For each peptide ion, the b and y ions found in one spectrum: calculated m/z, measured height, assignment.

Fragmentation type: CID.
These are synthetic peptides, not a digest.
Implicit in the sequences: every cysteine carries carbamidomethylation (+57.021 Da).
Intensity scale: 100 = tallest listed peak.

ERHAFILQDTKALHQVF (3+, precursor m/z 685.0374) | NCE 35
[212.109, 1%] = b3++
[247.627, 1%] = b4++
[265.155, 4%] = y2
[286.151, 3%] = b2
[321.161, 6%] = b5++
[322.182, 1%] = y5++
[377.703, 22%] = b6++
[393.213, 4%] = y3
[423.210, 2%] = b3
[434.245, 24%] = b7++
[472.272, 14%] = y8++
[494.247, 7%] = b4
[498.275, 32%] = b8++
[530.272, 18%] = y4
[555.788, 21%] = b9++
[606.312, 20%] = b10++
[641.315, 22%] = b5
[643.356, 11%] = y5
[650.356, 9%] = y11++
[670.359, 12%] = b11++
[705.878, 13%] = b12++
[714.393, 7%] = y6
[754.399, 40%] = b6
[762.420, 33%] = b13++
[780.433, 3%] = y13++
[815.951, 4%] = y14++
[830.950, 100%] = b14++
[842.488, 6%] = y7
[867.484, 20%] = b7
[884.481, 9%] = y15++
[894.979, 29%] = b15++
[943.536, 13%] = y8
[944.513, 18%] = b16++
[962.531, 2%] = y16++
[995.542, 5%] = b8
[1058.563, 10%] = y9
[1110.569, 13%] = b9
[1186.621, 4%] = y10
[1211.617, 2%] = b10
[1523.833, 1%] = b13

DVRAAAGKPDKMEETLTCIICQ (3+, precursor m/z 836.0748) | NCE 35
[257.143, 1%] = b5++
[307.107, 10%] = y2
[321.172, 1%] = b7++
[371.204, 1%] = b3
[385.219, 1%] = b8++
[420.191, 4%] = y3
[433.746, 1%] = b9++
[442.241, 1%] = b4
[491.259, 2%] = b10++
[513.278, 1%] = b5
[533.275, 1%] = y4
[555.307, 1%] = b11++
[584.315, 2%] = b6
[620.827, 1%] = b12++
[641.337, 2%] = b7
[685.348, 7%] = b13++
[693.306, 4%] = y5
[749.870, 10%] = b14++
[763.357, 4%] = y12++
[769.432, 5%] = b8
[794.354, 5%] = y6
[800.393, 8%] = b15++
[820.870, 3%] = y13++
[856.935, 11%] = b16++
[866.484, 1%] = b9
[869.396, 2%] = y14++
[907.438, 13%] = y7
[907.459, 13%] = b17++
[933.444, 2%] = y15++
[981.511, 3%] = b10
[987.475, 10%] = b18++
[997.473, 1%] = y17++
[1008.485, 3%] = y8
[1044.017, 44%] = b19++
[1068.510, 2%] = y19++
[1100.559, 100%] = b20++
[1109.606, 1%] = b11
[1137.528, 1%] = y9
[1146.561, 1%] = y20++
[1180.574, 20%] = b21++
[1240.647, 1%] = b12
[1266.570, 1%] = y10
[1369.689, 1%] = b13
[1397.611, 2%] = y11
[1498.732, 1%] = b14
[1525.706, 3%] = y12
[1599.780, 1%] = b15
[1712.864, 1%] = b16
[1737.786, 1%] = y14

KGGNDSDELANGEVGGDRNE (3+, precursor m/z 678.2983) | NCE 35
[243.145, 1%] = b3
[262.103, 4%] = y2
[267.119, 1%] = y4++
[324.141, 1%] = y6++
[357.188, 1%] = b4
[373.675, 8%] = y7++
[402.162, 1%] = b8++
[418.204, 4%] = y3
[438.196, 1%] = y8++
[458.704, 3%] = b9++
[466.707, 4%] = y9++
[472.215, 2%] = b5
[494.223, 8%] = b10++
[523.729, 8%] = y10++
[533.231, 6%] = y4
[551.244, 8%] = b11++
[559.247, 4%] = b6
[579.755, 12%] = b12++
[590.253, 27%] = y5
[615.789, 1%] = y12++
[644.276, 65%] = b13++
[647.274, 100%] = y6
[680.310, 1%] = y13++
[693.810, 52%] = b14++
[722.321, 26%] = b15++
[737.824, 1%] = y14++
[746.343, 37%] = y7
[750.832, 9%] = b16++
[781.340, 1%] = y15++
[803.317, 7%] = b8
[808.345, 9%] = b17++
[875.385, 4%] = y8
[886.396, 49%] = b18++
[916.401, 11%] = b9
[924.386, 1%] = y18++
[932.407, 6%] = y9
[943.417, 30%] = b19++
[952.896, 2%] = y19++
[987.438, 13%] = b10
[1046.450, 5%] = y10
[1101.481, 5%] = b11
[1117.487, 1%] = y11
[1158.502, 2%] = b12
[1230.571, 1%] = y12
[1287.545, 5%] = b13
[1386.613, 1%] = b14

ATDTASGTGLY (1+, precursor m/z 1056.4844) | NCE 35
[295.165, 1%] = y2
[352.187, 2%] = y3
[389.167, 1%] = b4
[453.234, 3%] = y4
[460.204, 3%] = b5
[510.256, 6%] = y5
[547.236, 6%] = b6
[597.288, 24%] = y6
[604.257, 5%] = b7
[668.325, 7%] = y7
[705.305, 20%] = b8
[762.326, 14%] = b9
[769.373, 5%] = y8
[875.411, 100%] = b10
[884.400, 3%] = y9
[985.447, 1%] = y10

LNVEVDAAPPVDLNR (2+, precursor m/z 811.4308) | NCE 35
[228.134, 1%] = b2
[289.162, 4%] = y2
[327.203, 6%] = b3
[402.246, 79%] = y3
[441.246, 2%] = y8++
[456.245, 11%] = b4
[517.273, 33%] = y4
[534.278, 1%] = y10++
[555.314, 20%] = b5
[616.341, 8%] = y5
[648.333, 1%] = y12++
[670.341, 20%] = b6
[697.867, 20%] = y13++
[713.394, 54%] = y6
[741.378, 44%] = b7
[754.889, 2%] = y14++
[810.447, 1%] = y7
[881.484, 100%] = y8
[909.468, 6%] = b9
[952.521, 33%] = y9
[1006.520, 1%] = b10
[1067.548, 72%] = y10
[1105.589, 17%] = b11
[1166.616, 26%] = y11
[1220.616, 5%] = b12
[1295.659, 12%] = y12
[1333.700, 6%] = b13
[1394.727, 2%] = y13
[1447.743, 4%] = b14

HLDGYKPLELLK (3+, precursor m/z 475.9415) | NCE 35
[147.113, 7%] = y1
[187.144, 2%] = y3++
[212.103, 1%] = b4++
[251.150, 18%] = b2
[260.197, 6%] = y2
[308.207, 1%] = y5++
[356.734, 100%] = y6++
[357.682, 9%] = b6++
[366.177, 20%] = b3
[373.281, 10%] = y3
[406.208, 7%] = b7++
[420.781, 9%] = y7++
[423.199, 5%] = b4
[462.751, 5%] = b8++
[502.313, 11%] = y8++
[502.324, 11%] = y4
[527.272, 7%] = b9++
[530.824, 37%] = y9++
[583.814, 15%] = b10++
[586.262, 77%] = b5
[588.337, 39%] = y10++
[615.408, 13%] = y5
[640.356, 26%] = b11++
[644.879, 29%] = y11++
[712.460, 85%] = y6
[714.357, 36%] = b6
[811.410, 1%] = b7
[840.555, 2%] = y7
[924.494, 1%] = b8
[1003.619, 1%] = y8
[1053.536, 1%] = b9
[1060.640, 1%] = y9
[1166.620, 1%] = b10

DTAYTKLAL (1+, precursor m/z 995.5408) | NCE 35
[288.119, 1%] = b3
[316.223, 1%] = y3
[444.318, 5%] = y4
[451.182, 5%] = b4
[545.366, 7%] = y5
[552.230, 19%] = b5
[680.325, 13%] = b6
[708.429, 5%] = y6
[779.466, 3%] = y7
[793.409, 93%] = b7
[864.446, 100%] = b8
[880.514, 14%] = y8

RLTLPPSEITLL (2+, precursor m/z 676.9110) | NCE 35
[245.186, 23%] = y2
[270.192, 6%] = b2
[339.719, 3%] = b6++
[346.234, 13%] = y3
[371.240, 4%] = b3
[383.235, 5%] = b7++
[459.318, 10%] = y4
[484.324, 75%] = b4
[504.298, 13%] = b9++
[554.822, 44%] = b10++
[581.377, 19%] = b5
[588.360, 18%] = y5
[611.364, 100%] = b11++
[765.462, 6%] = b7
[772.445, 4%] = y7
[869.498, 70%] = y8
[894.504, 14%] = b8
[982.582, 3%] = y9
[1007.588, 35%] = b9
[1083.630, 2%] = y10
[1108.636, 80%] = b10
[1196.714, 1%] = y11
[1221.720, 4%] = b11

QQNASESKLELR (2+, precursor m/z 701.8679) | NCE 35
[257.124, 16%] = b2
[288.203, 100%] = y2
[371.167, 7%] = b3
[373.232, 15%] = y6++
[417.246, 54%] = y3
[437.207, 6%] = b8++
[442.204, 11%] = b4
[481.269, 13%] = y8++
[516.788, 13%] = y9++
[529.237, 10%] = b5
[530.330, 62%] = y4
[558.270, 5%] = b10++
[573.809, 56%] = y10++
[658.279, 58%] = b6
[658.425, 58%] = y5
[745.311, 89%] = b7
[745.457, 89%] = y6
[873.406, 9%] = b8
[874.499, 29%] = y7
[961.531, 61%] = y8
[986.490, 12%] = b9
[1032.568, 34%] = y9
[1115.533, 46%] = b10
[1146.611, 48%] = y10
[1228.617, 35%] = b11
[1274.670, 3%] = y11